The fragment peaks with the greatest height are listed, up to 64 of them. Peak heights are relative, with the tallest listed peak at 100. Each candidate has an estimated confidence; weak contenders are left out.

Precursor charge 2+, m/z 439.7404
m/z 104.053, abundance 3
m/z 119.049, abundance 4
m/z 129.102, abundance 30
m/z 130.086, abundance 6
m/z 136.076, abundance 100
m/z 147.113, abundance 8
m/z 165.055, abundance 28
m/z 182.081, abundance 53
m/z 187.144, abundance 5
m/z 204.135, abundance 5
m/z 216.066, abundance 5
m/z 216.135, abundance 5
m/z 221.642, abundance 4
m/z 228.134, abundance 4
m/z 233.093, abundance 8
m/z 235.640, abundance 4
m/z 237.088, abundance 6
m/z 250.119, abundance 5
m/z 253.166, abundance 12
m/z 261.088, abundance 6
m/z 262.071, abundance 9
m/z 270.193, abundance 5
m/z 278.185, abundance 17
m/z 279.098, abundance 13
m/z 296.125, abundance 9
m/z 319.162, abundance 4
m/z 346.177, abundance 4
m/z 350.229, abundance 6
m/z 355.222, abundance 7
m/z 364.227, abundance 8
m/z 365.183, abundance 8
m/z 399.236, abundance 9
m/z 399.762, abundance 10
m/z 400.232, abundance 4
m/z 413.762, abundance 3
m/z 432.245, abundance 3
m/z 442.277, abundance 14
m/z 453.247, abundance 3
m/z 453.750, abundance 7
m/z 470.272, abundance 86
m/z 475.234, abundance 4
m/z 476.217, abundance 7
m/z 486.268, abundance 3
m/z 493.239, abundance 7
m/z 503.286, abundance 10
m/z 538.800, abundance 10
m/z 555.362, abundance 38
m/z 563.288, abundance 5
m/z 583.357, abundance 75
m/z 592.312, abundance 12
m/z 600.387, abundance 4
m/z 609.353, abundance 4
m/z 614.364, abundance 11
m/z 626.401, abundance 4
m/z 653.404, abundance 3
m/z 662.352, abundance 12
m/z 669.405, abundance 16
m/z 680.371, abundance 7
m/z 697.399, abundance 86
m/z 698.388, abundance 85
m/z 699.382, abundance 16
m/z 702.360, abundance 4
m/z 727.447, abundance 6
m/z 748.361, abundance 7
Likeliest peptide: IREALNY [0.99]
PTMs: none
Monoisotopic mass: 877.4658 Da
Mass error: +0.5 ppm
Bonds covered: 5 of 6
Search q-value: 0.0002
Source protein: Orotidine-5'-phosphate decarboxylase (Amuc_1223, B2URG3)
Protein positions: 258-264
Organism: Akkermansia muciniphila
Order not fixed by the main ion series: I1-R2
Fragment matches: Imm-Y (136.08); b6 (697.40); b4 (470.27); b5 (583.36); y1 (182.08); a5 (555.36); a6 (669.41); a4 (442.28); y2-NH3 (279.10); b2-NH3 (253.17); b3 (399.24); y2 (296.13); y6-NH3 (748.36); b6-NH3 (680.37); b2 (270.19); b4^2 (235.64); internal-LN (228.13); b4-NH3 (453.25)
Likely also present: TLRDKLVQSMK, charge 3, m/z 440.26; its peaks: y1 (147.11); y3 (365.18); b4 (486.27); y5 (592.31); b5 (614.36); b6 (727.45)

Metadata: The sample originates from Akkermansia muciniphila ATCC BAA-835. The sample: strain: MucT (ATCC BAA-835); material: cells; medium: basal medium; treatment: vehicle control; time: 12 h. Proteolysis: trypsin. Mass spectrometer: Orbitrap Exploris 480. Fragmentation method: HCD.